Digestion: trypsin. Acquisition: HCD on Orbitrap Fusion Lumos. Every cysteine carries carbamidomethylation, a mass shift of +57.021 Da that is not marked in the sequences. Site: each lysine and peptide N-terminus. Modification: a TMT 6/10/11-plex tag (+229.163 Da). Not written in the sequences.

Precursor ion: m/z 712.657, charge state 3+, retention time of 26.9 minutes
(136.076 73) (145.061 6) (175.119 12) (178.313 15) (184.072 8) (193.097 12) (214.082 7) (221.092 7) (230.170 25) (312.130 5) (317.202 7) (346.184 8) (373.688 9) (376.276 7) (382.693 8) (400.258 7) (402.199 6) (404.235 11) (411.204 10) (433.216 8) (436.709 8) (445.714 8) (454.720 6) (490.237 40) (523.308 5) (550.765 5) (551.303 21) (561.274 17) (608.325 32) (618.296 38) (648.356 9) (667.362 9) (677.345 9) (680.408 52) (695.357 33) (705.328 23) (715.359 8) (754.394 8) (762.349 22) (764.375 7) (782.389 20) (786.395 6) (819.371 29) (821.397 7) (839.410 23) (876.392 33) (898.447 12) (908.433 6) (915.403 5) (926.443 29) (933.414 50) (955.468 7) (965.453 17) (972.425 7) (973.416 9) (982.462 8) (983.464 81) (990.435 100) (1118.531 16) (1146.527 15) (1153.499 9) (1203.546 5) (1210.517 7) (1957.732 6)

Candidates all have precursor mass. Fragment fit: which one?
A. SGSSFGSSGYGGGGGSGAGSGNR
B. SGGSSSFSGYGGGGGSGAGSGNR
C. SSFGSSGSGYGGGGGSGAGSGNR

(C)

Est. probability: 99%
Peak labels:
- y13, 990.44
- b9, 983.46
- Y immonium, 136.08
- y12, 933.41
- y5, 490.24
- y7, 618.30
- b5, 695.36
- y11, 876.39
- b4, 608.33
- b8, 926.44
- y10, 819.37
- cleaved tag, 230.17
- b7, 839.41
- y8, 705.33
- y9, 762.35
- b3, 551.30
- b6, 782.39
- y6, 561.27
- b9-H2O, 965.45
- a10, 1118.53
- b10, 1146.53
- y1, 175.12
- a8, 898.45
- int(GY-CO), 193.10
- b2, 404.24
- b5-H2O, 677.35
- y13-NH3, 973.42
- y14, 1153.50
- a5, 667.36
- y4, 433.22
- y3, 346.18
- a6, 754.39
- b1, 317.20
- a9, 955.47
- b6-H2O, 764.38
- y13-H2O, 972.43
- y15, 1210.52
- int(GY), 221.09
- b7-H2O, 821.40
- int(GS), 145.06
- b8-H2O, 908.43
- b11, 1203.55
- a3, 523.31
- y12-H2O, 915.40